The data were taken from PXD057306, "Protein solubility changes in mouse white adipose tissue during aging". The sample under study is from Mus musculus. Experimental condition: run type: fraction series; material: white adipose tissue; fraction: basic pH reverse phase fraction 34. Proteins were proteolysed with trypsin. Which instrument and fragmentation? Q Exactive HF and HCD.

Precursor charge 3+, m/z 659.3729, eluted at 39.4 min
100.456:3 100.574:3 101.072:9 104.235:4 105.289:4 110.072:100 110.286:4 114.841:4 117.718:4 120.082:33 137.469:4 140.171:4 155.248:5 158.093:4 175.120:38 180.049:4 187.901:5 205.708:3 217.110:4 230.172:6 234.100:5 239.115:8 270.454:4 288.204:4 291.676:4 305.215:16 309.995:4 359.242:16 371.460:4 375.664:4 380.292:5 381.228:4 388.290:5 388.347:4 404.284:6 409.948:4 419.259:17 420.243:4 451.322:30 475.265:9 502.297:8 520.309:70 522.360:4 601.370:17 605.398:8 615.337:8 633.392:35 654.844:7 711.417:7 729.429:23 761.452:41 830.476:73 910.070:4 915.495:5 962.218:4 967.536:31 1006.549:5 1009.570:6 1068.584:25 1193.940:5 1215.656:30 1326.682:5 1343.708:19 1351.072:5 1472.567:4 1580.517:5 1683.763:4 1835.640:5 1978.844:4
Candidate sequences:
* [TMTpro]-NTIQFTHTQIEAIR, 99%
PTMs: a TMTpro tag on the N-terminus | Intensity explained: 76% | Backbone bonds with an ion: 12 of 13 | Protein match: RNA helicase aquarius (Aqr, Q8CFQ3) | Protein positions: 798-811 | Protein's organism: Mus musculus | Precursor neutral mass: 1975.097 Da
Matched peaks: Imm-Q at 101.072, Imm-H at 110.072, Imm-F at 120.082, y1-NH3 at 158.093, y1 at 175.120, internal-TH at 239.115, y2 at 288.204, whole tag at 305.215, y3 at 359.242, b1 at 419.259, y8-H2O++ at 475.265, b2-H2O at 502.297, b2 at 520.309, y5 at 601.370, a3 at 605.398, b8-H2O++ at 615.337, b3 at 633.392, y6-H2O at 711.417, y6 at 729.429, b4 at 761.452, y7 at 830.476, y8 at 967.536, b6 at 1009.570, y9 at 1068.584, y10 at 1215.656, y11-NH3 at 1326.682, y11 at 1343.708